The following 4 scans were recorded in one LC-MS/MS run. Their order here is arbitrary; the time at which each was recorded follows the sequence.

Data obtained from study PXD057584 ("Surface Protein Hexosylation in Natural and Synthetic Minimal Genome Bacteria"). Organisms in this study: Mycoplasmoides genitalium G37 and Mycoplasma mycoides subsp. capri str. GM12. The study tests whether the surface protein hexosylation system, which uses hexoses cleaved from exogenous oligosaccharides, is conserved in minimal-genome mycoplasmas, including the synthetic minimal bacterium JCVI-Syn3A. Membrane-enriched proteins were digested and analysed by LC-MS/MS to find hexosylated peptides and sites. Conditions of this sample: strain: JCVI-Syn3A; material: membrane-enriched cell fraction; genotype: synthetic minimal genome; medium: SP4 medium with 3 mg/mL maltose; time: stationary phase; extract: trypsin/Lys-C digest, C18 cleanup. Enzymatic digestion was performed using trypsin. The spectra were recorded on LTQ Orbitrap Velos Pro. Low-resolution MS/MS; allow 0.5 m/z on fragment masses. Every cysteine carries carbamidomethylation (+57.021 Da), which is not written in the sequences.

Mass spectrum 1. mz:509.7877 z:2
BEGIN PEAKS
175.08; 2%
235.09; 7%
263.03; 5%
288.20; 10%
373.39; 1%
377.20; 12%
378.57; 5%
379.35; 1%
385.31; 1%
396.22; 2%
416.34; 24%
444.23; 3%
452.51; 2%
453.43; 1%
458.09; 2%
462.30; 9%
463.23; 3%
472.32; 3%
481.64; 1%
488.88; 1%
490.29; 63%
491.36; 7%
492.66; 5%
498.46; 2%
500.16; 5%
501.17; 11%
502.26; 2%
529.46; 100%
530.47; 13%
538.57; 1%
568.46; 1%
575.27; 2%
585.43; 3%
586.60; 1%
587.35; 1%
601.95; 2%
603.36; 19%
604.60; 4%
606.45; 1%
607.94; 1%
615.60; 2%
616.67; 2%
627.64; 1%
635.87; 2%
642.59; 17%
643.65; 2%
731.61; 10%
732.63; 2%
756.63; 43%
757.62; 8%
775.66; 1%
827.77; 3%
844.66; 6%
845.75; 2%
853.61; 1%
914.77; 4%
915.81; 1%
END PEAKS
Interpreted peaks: 175.08 is y1 +R; 288.20 is y2 +I; 416.34 is y3 +Q; 529.46 is y4 +I; 642.59 is y5 +I; 756.63 is y6 +N; 263.03 is b2 +DF; 377.20 is b3 +N; 490.29 is b4 +I; 603.36 is b5 +I; 731.61 is b6 +Q; 844.66 is b7 +I; 472.32 is b4-H2O; 585.43 is b5-H2O; 235.09 is a2; 462.30 is a4; 501.17 is p-H2O²⁺; 491.36 is b4 isotope; 530.47 is y4 isotope; 586.60 is b5-H2O isotope; 643.65 is y5 isotope; 732.63 is b6 isotope; 757.62 is y6 isotope; 845.75 is b7 isotope
Leading candidate: DFNIIQIR
Estimated probability: 0.99
Retention time: 38.7 min

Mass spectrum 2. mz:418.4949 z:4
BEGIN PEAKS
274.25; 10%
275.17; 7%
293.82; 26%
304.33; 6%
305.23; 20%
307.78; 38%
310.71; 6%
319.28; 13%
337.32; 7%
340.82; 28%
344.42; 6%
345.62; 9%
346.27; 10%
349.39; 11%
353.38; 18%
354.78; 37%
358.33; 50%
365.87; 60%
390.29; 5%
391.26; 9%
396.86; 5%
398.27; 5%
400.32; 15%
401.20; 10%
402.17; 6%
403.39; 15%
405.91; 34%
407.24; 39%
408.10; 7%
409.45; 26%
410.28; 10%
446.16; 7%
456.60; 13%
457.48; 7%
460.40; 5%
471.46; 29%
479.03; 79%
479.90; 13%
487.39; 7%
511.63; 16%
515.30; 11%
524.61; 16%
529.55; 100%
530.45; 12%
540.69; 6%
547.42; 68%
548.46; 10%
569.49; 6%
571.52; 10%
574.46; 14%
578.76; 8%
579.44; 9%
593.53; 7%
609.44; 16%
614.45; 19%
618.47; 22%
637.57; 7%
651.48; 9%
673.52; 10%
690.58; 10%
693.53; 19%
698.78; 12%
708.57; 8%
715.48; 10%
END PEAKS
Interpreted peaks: 390.29 is y3 +DKK; 574.46 is y5 +SP; 673.52 is y6 +V; 365.87 is y7²⁺ +G; 479.03 is y9²⁺ +IL; 529.55 is y10²⁺ +T; 578.76 is y11²⁺ +V; 304.33 is b2 +FR; 515.30 is b4 +PN; 614.45 is b5 +V; 307.78 is b5²⁺; 715.48 is b6 +T; 358.33 is b6²⁺; 471.46 is b8²⁺ +IL; 405.91 is b7-H2O²⁺
Leading candidate: FRPNVTILGVSPDKK
Estimated probability: 0.99
Retention time: 35.4 min

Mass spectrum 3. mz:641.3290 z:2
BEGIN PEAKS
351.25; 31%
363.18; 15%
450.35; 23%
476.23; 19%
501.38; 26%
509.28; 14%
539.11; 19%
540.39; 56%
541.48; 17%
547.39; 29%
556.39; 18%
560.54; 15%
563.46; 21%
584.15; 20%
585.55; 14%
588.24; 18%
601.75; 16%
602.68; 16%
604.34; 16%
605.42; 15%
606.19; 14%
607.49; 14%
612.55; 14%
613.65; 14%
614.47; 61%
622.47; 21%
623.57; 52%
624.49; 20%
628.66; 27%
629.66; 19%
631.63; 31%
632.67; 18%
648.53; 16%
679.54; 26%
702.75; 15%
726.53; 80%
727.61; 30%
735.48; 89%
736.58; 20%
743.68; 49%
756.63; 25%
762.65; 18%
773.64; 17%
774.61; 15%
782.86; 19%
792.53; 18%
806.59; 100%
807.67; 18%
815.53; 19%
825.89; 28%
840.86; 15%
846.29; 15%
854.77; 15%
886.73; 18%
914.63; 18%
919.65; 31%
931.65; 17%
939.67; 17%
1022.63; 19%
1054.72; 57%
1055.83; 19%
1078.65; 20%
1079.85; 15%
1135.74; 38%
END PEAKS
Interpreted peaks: 501.38 is y4; 648.53 is y5 +F; 735.48 is y6 +S; 806.59 is y7 +A; 919.65 is y8 +L; 540.39 is y9²⁺ +C; 363.18 is b3 +SDC; 476.23 is b4 +L; 547.39 is b5 +A; 1022.63 is b9; 1135.74 is b10 +L; 736.58 is y6 isotope; 807.67 is y7 isotope
Leading candidate: SDCLASFQILK
Estimated probability: 0.99
Retention time: 39.1 min

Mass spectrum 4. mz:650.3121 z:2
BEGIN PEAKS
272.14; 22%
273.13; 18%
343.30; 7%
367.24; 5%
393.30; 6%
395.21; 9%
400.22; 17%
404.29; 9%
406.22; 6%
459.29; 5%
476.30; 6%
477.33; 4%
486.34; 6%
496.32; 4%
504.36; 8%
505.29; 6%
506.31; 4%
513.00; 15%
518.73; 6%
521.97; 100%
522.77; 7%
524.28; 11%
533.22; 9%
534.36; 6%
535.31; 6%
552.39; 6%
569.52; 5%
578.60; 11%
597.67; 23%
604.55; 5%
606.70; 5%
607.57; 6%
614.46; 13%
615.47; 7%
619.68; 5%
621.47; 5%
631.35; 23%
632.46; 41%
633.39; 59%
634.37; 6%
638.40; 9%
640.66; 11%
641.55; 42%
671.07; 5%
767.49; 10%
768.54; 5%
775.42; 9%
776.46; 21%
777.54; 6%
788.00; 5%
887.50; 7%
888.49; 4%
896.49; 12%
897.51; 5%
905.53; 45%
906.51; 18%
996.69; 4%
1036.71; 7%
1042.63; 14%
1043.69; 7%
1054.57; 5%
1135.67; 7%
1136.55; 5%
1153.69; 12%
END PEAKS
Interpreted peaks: 404.29 is y4; 533.22 is y5 +E; 776.46 is y7 +NE; 905.53 is y8 +E; 1042.63 is y9 +H; 521.97 is y9²⁺; 578.60 is y10²⁺ +I; 395.21 is b4; 524.28 is b5 +E; 638.40 is b6 +N; 767.49 is b7 +E; 896.49 is b8 +E; 1054.57 is b10 +GT; 1153.69 is b11 +V; 887.50 is y8-H2O; 513.00 is y9-H2O²⁺; 621.47 is b6-NH3; 1135.67 is b11-H2O; 367.24 is a4; 496.32 is a5; 641.55 is p-H2O²⁺; 768.54 is b7 isotope; 777.54 is y7 isotope; 897.51 is b8 isotope; 906.51 is y8 isotope; 1043.69 is y9 isotope
Leading candidate: SGIHENEEGTVK
Estimated probability: 0.99
Retention time: 22.4 min